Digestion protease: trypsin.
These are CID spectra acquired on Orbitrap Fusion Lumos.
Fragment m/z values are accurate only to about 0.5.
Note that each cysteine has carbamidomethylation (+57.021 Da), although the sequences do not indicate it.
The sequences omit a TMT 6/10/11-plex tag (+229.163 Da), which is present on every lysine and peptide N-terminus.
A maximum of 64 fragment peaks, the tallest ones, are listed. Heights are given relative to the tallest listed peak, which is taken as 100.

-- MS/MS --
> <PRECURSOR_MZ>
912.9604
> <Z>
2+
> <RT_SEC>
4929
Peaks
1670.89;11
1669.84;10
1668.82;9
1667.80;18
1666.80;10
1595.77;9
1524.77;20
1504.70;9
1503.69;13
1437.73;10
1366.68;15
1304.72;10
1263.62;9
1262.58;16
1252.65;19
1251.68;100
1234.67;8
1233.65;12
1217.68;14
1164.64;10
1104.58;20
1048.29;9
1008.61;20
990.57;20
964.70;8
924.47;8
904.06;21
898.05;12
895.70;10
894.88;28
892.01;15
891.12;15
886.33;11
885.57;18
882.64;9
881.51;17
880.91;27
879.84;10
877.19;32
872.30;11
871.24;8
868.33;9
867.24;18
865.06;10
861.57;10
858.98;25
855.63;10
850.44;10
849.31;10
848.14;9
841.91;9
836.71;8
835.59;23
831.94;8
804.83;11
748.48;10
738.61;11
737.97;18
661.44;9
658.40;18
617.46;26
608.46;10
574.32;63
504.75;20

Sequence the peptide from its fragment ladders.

The precursor sits at m/z 912.9604 with charge 2+, so the neutral mass is 1823.906 Da.

From a start of water plus a proton (19.018), the y ions read from the C-terminal end:
y 608.46: +589.44 = a stretch that the mass alone does not identify
y 835.59: +227.13 = a gap that could be A + R, or L/I + N, or Q + V
y 1164.64: +329.05 = a stretch that the mass alone does not identify
y 1251.68: +87.04 = S
y 1366.68: +115.00 = D
y 1437.73: +71.05 = A
y 1524.77: +87.04 = S
From: last y ion; to: whole peptide (MH+); difference: 300.14 = A with the terminal +229.16

The b series is read from the N-terminus and starts from a proton (1.007):
b 574.32: +573.31 = a stretch that the mass alone does not identify
b 661.44: +87.12 = S
b 748.48: +87.04 = S
b 861.57: +113.09 = L/I
b 990.57: +129.00 = E
b 1104.58: +114.01 = N
b 1217.68: +113.10 = L/I
b 1304.72: +87.04 = S
From the last b ion up to MH+ less water: 502.18 = a stretch that the mass alone does not identify

Reading, N- to C-terminus: ASADSSLENLS[gap 502.18] (unresolved stretches are given as masses). Read L as L or I.

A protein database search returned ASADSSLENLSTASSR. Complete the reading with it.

TASSR weighs 502.250, for the gap of 502.18.
Peptide mass: 1823.906 Da (calculated).

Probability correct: 99%
Assignments: y6 608.46, y8 835.59, y11 1164.64, y12 1251.68, y13 1366.68, y14 1437.73, y15 1524.77, b4 574.32, b5 661.44, b6 748.48, b7 861.57, b8 990.57, b9 1104.58, b10 1217.68, b11 1304.72, y12-H2O 1233.65, precursor-H2O^2 904.06, y8 13C 836.71, y12 13C 1252.65